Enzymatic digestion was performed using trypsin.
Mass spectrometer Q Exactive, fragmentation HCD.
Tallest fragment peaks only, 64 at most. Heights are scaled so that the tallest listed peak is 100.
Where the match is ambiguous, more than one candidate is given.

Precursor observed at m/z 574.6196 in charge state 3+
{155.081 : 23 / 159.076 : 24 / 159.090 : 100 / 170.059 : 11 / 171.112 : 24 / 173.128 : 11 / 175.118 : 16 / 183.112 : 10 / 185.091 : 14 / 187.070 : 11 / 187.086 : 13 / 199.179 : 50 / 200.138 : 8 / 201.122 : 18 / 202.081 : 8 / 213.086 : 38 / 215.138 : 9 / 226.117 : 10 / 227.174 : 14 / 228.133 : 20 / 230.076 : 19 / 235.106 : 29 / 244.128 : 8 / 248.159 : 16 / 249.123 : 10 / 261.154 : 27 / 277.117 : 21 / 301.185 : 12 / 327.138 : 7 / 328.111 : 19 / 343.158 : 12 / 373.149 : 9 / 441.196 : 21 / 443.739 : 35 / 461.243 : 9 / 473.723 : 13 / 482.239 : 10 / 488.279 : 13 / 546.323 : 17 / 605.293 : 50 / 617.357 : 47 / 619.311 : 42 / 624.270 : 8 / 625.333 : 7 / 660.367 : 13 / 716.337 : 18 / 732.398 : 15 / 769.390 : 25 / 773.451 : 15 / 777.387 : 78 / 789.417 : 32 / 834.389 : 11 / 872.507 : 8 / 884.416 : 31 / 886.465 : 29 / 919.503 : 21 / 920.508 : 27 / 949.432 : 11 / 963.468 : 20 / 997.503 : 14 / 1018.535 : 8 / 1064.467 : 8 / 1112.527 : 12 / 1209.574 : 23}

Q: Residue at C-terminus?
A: K = lysine.

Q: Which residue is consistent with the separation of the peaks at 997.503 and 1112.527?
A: The match is aspartate (D): gap 115.024, residue mass 115.027.

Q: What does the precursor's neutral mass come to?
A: Neutral mass: 1720.837 Da; formula: (m/z − 1.00728) × 3.

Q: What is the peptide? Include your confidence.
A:
  GLINDPDLDGSHNINK	secure, 99%

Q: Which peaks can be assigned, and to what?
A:
171.112  b2
244.128  y2-NH3
261.154  y2
488.279  y4
605.293  y11++
625.333  y5
769.390  y7
884.416  y8
997.503  y9
1112.527  y10
1209.574  y11